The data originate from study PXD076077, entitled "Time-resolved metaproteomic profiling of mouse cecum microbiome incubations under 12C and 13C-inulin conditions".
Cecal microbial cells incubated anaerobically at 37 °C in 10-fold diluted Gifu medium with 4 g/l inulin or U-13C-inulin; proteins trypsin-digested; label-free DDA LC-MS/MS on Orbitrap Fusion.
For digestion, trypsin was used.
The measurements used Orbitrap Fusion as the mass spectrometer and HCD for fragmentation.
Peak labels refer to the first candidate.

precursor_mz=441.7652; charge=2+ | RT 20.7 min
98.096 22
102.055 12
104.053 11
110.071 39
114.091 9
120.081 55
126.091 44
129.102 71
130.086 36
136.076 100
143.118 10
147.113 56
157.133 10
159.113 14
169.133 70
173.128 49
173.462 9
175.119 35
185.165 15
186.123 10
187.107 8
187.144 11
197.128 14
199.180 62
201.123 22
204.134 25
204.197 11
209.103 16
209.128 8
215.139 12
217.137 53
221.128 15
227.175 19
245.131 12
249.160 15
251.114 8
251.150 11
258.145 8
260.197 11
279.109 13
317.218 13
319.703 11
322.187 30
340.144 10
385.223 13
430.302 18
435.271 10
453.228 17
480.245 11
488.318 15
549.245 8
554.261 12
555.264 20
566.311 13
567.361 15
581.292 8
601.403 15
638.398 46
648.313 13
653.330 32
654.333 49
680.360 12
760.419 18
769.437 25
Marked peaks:
147.113 y1
204.134 y2
317.218 y3
430.302 y4
567.361 y5
638.398 y6
319.703 y6 2+
769.437 y7
385.223 y7 2+
245.131 b2
453.228 b4
566.311 b5
129.102 y1-H2O
130.086 y1-NH3
186.123 y2-H2O
187.107 y2-NH3
217.137 a2
322.187 internal AHL
340.144 internal MAH
435.271 internal AHLL
104.053 imm. M
110.071 imm. H
Peptide: LMAHLLGK
P(correct): 50%
Also possible: IMAHLLGK (50%)
These differ only by I and L, which have the same mass.
Observed mass: 881.516 Da